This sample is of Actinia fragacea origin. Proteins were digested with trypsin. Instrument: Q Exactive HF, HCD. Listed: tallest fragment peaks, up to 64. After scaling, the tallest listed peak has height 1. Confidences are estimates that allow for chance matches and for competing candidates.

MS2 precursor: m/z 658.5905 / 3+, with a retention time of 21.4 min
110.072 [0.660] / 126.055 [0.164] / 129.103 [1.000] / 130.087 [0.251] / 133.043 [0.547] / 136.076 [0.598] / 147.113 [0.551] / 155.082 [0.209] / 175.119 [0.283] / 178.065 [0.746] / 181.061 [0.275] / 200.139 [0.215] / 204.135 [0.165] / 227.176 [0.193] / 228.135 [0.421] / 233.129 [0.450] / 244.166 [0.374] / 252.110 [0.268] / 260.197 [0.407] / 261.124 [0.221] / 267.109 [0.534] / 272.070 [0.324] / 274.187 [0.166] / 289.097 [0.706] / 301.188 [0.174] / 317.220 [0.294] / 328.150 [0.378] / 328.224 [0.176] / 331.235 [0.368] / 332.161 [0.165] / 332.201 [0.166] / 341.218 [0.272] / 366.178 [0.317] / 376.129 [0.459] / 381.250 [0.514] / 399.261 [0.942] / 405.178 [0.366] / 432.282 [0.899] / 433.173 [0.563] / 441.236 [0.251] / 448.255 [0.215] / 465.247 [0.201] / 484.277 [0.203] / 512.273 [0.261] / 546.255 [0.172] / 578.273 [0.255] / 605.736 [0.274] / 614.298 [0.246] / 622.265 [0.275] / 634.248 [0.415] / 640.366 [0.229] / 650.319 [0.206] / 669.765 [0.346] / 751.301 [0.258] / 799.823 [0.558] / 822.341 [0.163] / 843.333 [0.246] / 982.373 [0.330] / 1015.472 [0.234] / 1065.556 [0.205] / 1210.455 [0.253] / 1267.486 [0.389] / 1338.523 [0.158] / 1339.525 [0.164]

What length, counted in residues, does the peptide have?
The peptide has 16 residues.

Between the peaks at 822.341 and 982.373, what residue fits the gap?
Taking the difference yields 160.032, in agreement with cysteine (C) with carbamidomethylation, residue mass 160.031.

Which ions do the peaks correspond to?
| m/z | ion |
|---|---|
| 147.113 | y(1) +K |
| 578.273 | y(4) +DRC(cam) |
| 822.341 | y(6) +ED |
| 982.373 | y(7) +C(cam) |
| 1210.455 | y(9) +PM |
| 605.736 | y(9)(2+) |
| 1267.486 | y(10) +G |
| 634.248 | y(10)(2+) |
| 1338.523 | y(11) +A |
| 669.765 | y(11)(2+) |
| 751.301 | y(12)(2+) +Y |
| 799.823 | y(13)(2+) +P |
| 843.333 | y(14)(2+) +S |
| 289.097 | b(2) +C(cam)Q |
| 376.129 | b(3) +S |
| 129.103 | y(1)-H2O |
| 130.087 | y(1)-NH3 |
| 272.070 | b(2)-NH3 |
| 133.043 | a(1) |
| 332.161 | int PYA |
| 136.076 | imm. Y |
| 1339.525 | y(11) M+1 |

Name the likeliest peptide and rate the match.
C(cam)QSPYAGPMC(cam)EDDRC(cam)K
Certainty: almost certain
Could also be: none found

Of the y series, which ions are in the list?
y1, y4, y6, y7, y9, y10, y11, y12, y13 and y14.

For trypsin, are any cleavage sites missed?
1: after R14.

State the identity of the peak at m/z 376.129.
m/z 376.129 corresponds to b(3), i.e. the first 3 residues (CQS), charge 1+.

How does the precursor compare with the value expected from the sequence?
Calculation gives m/z 658.5918, hence an error of -2.0 ppm.